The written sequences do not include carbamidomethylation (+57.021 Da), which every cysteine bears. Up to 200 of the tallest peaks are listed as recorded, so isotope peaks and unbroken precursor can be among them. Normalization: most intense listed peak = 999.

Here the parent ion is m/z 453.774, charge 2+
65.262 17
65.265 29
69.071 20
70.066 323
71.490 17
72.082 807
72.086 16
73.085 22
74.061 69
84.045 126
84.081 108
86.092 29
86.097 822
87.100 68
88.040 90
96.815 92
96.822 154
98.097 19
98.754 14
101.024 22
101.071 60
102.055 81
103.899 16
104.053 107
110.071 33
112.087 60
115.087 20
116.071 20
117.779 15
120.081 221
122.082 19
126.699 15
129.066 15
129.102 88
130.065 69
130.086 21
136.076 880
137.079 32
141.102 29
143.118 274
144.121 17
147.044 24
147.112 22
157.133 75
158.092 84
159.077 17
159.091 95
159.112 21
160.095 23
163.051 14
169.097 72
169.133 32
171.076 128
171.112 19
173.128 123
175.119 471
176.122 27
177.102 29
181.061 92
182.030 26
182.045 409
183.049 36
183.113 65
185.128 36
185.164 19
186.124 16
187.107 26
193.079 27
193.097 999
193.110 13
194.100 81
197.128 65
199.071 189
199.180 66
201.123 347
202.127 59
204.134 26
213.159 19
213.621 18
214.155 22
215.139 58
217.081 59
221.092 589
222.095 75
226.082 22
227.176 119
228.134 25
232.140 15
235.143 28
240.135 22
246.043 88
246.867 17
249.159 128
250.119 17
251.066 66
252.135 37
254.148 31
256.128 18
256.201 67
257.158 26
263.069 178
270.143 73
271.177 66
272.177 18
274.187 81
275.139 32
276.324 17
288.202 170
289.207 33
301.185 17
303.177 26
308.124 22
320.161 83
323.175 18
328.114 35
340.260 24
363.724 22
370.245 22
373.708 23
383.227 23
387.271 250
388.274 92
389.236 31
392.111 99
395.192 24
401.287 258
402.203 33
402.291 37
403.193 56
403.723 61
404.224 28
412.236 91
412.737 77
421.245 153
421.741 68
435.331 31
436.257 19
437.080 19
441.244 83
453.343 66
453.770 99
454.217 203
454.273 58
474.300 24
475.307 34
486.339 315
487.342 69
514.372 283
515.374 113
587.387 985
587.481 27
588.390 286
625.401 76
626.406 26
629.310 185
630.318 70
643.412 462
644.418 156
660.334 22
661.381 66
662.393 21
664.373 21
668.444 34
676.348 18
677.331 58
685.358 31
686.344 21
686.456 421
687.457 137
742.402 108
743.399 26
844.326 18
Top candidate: GYVTVLVR
Confidence: very strong, 99%
Alternative assignments: none close
PTMs: none | Chemical formula: C42H71N11O11 | Share of listed intensity explained: 50% | Backbone bonds with an ion: 6 of 7 | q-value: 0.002 | Order taken from the database: G1-Y2
Interpreted peaks:
72.082,imm. V
73.085,imm. V M+1
74.061,imm. T
86.097,imm. L/I
87.100,imm. L/I M+1
112.087,imm. R-NH3
136.076,imm. Y
137.079,imm. Y M+1
158.092,y1-NH3
173.128,internal-VT-CO
175.119,y1
176.122,y1 M+1
183.113,internal-VT-H2O
185.164,internal-VL-CO
193.097,a2
194.100,a2 M+1
201.123,internal-VT
202.127,internal-VT M+1
213.159,internal-VL
221.092,b2
222.095,b2 M+1
257.158,y2-NH3
274.187,y2
320.161,b3
370.245,y3-NH3
387.271,y3
388.274,y3 M+1
403.193,b4-H2O
453.770,prec^2+
454.273,prec^2+ M+1
486.339,y4
487.342,y4 M+1
587.387,y5
588.390,y5 M+1
668.444,y6-H2O
686.456,y6
687.457,y6 M+1

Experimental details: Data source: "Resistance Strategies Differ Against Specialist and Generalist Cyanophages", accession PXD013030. Experimental condition: organism: Synechococcus; treatment: uninfected. The proteins had been digested by trypsin. Fragmentation: HCD; instrument: Q Exactive.